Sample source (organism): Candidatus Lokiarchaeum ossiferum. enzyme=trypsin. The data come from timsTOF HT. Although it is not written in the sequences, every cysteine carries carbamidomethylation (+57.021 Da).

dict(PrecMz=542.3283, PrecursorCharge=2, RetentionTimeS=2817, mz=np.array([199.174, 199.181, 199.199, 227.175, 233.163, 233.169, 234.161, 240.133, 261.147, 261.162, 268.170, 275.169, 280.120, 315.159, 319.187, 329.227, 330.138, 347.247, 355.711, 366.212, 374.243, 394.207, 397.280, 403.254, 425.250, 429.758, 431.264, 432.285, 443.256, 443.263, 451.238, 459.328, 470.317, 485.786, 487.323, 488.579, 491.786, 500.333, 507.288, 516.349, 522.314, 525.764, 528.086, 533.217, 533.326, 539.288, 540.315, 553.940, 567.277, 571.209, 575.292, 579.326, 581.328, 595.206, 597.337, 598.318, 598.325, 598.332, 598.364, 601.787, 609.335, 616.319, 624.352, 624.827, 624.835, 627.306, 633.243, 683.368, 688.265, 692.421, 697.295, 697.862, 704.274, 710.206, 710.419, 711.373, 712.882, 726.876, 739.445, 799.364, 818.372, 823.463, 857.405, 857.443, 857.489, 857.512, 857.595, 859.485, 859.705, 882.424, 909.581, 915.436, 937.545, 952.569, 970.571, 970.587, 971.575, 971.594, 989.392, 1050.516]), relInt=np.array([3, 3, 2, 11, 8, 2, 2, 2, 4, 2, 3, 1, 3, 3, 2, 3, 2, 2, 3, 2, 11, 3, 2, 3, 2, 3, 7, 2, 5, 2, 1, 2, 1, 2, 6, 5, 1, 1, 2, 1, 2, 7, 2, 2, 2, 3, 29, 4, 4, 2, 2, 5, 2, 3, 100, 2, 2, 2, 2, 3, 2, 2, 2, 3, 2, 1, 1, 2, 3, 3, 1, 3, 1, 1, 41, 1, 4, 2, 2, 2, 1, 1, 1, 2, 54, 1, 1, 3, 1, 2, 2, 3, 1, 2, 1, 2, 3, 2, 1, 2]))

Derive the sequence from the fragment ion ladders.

The precursor ion (m/z 542.3283, charge 2+) has a neutral mass of 1082.642 Da.

The y-ion series, read from the C-terminus, with a start of 19.018 (water plus a proton):
y? 275.169: +256.151 = possibly K + Q
y? 443.263: +168.094 = possibly A + P
y? 540.315: +97.052 = P
y? 597.337: +57.022 = G
y? 710.419: +113.082 = L/I
y? 857.489: +147.070 = F
y? 970.571: +113.082 = L/I
Subtracting the last y ion from MH+: 113.08 = L/I

b series, N-terminal end first, starting from the mass of a proton (1.007):
b2 227.175: +226.168 = maybe L/I + L/I
b3 374.243: +147.068 = F
b4 487.323: +113.080 = L/I
b? 937.545: +450.222 = a gap, not read here
End of the b ladder to MH+ - H2O: 128.09 = K

Across the two ladders, b 937.545 to the complement of y 275.169: 128.06 = possibly Q, or A + G

Together the steps give LLFLGP[168.094 Da][128.06 Da]K, with each open stretch written as its mass. L is written for L/I.

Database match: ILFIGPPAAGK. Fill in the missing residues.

PA weighs 168.090, for the gap of 168.094.
AG weighs 128.059, for the gap of 128.06.
Calculated mass 1082.649 Da; observed 1082.642 Da.

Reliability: near certain, 99%
Identified fragments:
m/z 597.337: y(7)
m/z 857.489: y(9)
m/z 710.419: y(8)
m/z 540.315: y(6)
m/z 374.243: b(3)
m/z 227.175: b(2)
m/z 233.163: internal-LF-CO
m/z 431.264: internal-LFIG
m/z 487.323: b(4)
m/z 394.207: internal-PPAAG
m/z 199.181: a(2)
m/z 355.711: y(8)++
m/z 240.133: internal-PAA
m/z 485.786: y(10)++
m/z 261.162: internal-LF
m/z 443.263: y(5)
m/z 533.326: precursor-H2O++
m/z 970.571: y(10)
m/z 937.545: b(10)
m/z 275.169: y(3)